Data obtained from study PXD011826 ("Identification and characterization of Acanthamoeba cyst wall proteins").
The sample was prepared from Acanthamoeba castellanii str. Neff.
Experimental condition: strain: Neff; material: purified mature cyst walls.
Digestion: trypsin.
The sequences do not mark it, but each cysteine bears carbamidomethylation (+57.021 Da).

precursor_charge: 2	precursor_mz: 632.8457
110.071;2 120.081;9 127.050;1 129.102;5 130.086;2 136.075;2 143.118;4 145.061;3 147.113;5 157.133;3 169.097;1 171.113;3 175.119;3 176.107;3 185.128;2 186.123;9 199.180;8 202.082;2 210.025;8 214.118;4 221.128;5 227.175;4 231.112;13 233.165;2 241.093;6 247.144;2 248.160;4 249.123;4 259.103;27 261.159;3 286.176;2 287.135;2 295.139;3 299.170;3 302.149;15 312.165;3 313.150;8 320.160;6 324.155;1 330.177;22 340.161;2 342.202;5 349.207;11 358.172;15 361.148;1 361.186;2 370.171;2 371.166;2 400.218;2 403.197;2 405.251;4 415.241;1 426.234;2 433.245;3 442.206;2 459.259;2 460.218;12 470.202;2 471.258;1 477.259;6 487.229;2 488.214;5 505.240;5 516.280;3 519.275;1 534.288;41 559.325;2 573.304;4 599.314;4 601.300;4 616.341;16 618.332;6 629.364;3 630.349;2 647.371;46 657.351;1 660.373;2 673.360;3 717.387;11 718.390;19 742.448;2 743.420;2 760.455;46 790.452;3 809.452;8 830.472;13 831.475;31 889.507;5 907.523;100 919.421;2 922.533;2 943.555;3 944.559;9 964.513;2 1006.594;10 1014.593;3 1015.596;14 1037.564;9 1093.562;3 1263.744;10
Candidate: GSNVFIIGQTTK (99%)
Molecular formula: C56H93N15O18 | Precursor mass error: -4.3 ppm | Explained intensity: 60% | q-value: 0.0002 | Order taken from the database: G1-S2, G8-Q9
Annotated peaks:
907.523 → y(8)
760.455 → y(7)
647.371 → y(6)
534.288 → y(5)
259.103 → b(3)
330.177 → a(4)
358.172 → b(4)
231.112 → a(3)
349.207 → y(3)
1006.594 → y(9)
120.081 → Imm-F
186.123 → internal-NV-CO
199.180 → internal-II-CO
241.093 → b(3)-H2O
505.240 → b(5)
129.102 → y(1)-H2O
889.507 → y(8)-H2O
488.214 → b(5)-NH3
147.113 → y(1)
143.118 → internal-IG-CO
601.300 → b(6)-NH3
248.160 → y(2)
227.175 → internal-II
214.118 → internal-NV
171.113 → internal-IG
145.061 → b(2)
261.159 → internal-FI
516.280 → y(5)-H2O
629.364 → y(6)-H2O
299.170 → internal-IGQ
361.186 → internal-NVF
233.165 → internal-FI-CO
487.229 → b(5)-H2O
130.086 → y(1)-NH3
340.161 → b(4)-H2O
630.349 → y(6)-NH3
202.082 → internal-SN
400.218 → internal-IGQT
247.144 → internal-VF
287.135 → internal-GQT
742.448 → y(7)-H2O
459.259 → y(4)-H2O
127.050 → b(2)-H2O